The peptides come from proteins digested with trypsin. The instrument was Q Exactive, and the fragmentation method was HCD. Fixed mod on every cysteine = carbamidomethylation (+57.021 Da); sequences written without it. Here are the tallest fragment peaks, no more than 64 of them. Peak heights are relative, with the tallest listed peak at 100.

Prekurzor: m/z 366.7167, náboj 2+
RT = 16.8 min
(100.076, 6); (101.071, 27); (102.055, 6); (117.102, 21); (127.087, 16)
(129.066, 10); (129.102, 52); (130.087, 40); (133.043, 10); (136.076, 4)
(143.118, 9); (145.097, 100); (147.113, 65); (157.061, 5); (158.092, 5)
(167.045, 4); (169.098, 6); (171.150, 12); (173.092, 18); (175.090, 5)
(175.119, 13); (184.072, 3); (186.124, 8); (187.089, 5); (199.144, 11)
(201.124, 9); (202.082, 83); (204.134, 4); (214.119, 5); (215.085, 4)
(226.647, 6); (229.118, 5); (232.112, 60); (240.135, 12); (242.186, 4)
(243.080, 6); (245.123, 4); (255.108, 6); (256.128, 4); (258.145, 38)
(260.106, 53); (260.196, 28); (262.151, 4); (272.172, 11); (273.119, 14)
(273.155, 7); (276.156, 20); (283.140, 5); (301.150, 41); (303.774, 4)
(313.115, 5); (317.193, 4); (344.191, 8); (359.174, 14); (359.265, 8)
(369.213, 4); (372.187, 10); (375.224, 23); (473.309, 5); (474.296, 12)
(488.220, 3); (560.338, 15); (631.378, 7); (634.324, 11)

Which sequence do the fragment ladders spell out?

The precursor m/z of 366.7167 at charge 2+ translates to a neutral mass of 731.419 Da.

y series from the C-terminal end, starting value H2O + H+ (19.018):
y1 147.113: +128.095 = K
y2 260.196: +113.083 = L/I
y3 359.265: +99.069 = V
y4 473.309: +114.044 = N
y5 560.338: +87.029 = S
y6 631.378: +71.040 = A
Taking the last y ion from MH+ leaves 101.05 = T

The matched peptide reads TASNVLK and has a calculated mass of 731.418 Da. The mass differences alone cannot distinguish L from I.

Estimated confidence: 0.99
Interpreted peaks:
129.10: y1-H2O
130.09: y1-NH3
145.10: a2
147.11: y1
173.09: b2
242.19: y2-H2O
255.11: int ASN-H2O
260.20: y2
273.12: int ASN
283.14: int SNV-H2O
301.15: int SNV
359.27: y3
372.19: int ASNV
473.31: y4
560.34: y5
631.38: y6